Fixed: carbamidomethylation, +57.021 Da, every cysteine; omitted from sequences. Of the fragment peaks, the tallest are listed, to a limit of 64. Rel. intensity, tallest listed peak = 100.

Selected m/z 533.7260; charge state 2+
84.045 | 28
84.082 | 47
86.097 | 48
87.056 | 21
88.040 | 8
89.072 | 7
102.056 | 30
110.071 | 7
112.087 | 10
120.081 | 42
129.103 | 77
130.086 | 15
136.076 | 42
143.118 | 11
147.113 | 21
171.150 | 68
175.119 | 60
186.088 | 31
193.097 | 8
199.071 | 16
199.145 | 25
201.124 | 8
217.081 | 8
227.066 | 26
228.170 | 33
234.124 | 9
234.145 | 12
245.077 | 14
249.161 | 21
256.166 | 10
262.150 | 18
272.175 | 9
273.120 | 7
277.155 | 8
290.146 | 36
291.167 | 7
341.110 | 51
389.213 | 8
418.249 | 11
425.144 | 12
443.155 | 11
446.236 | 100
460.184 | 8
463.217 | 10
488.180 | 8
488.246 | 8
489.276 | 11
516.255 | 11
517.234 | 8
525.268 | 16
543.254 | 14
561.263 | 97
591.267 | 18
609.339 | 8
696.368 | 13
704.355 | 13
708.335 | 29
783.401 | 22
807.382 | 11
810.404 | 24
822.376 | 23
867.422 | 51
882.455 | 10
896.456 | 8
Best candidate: EDNFDGVDR
How sure: near certain
Mods: none
Theoretical neutral mass: 1065.4363 Da
Matched intensity: 42%
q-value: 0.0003
Precursor neutral mass: 1065.437 Da
Peak assignments:
y1	175.119
y2	290.146
y3	389.213
y4	446.236
y5	561.263
y6	708.335
y7	822.376
b2	245.077
y2-NH3	273.120
y5-H2O	543.254
b2-H2O	227.066
b3-H2O	341.110
b4-H2O	488.180
a1	102.056
a2	217.081
E-H2O immonium	84.045
N immonium	87.056
D immonium	88.040
R-NH3 immonium	112.087
F immonium	120.081

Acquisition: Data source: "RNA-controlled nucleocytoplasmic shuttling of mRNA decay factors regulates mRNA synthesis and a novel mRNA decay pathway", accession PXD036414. The sample is from Saccharomyces cerevisiae. The study asks how nucleocytoplasmic shuttling of the yeast mRNA decay factor Xrn1, imported by the karyopherin Kap120 through two nuclear localization sequences, controls mRNA synthesis and decay. Proteomics runs profile the interactome of FLAG-tagged Xrn1 purified from yeast. Recorded for this sample: treatment: anti-FLAG pull-down (bait Xrn1-FLAG); extract: SDS-PAGE in-gel tryptic digest. Protein cleavage by trypsin. Instrument used: Q Exactive. Fragmentation used: HCD.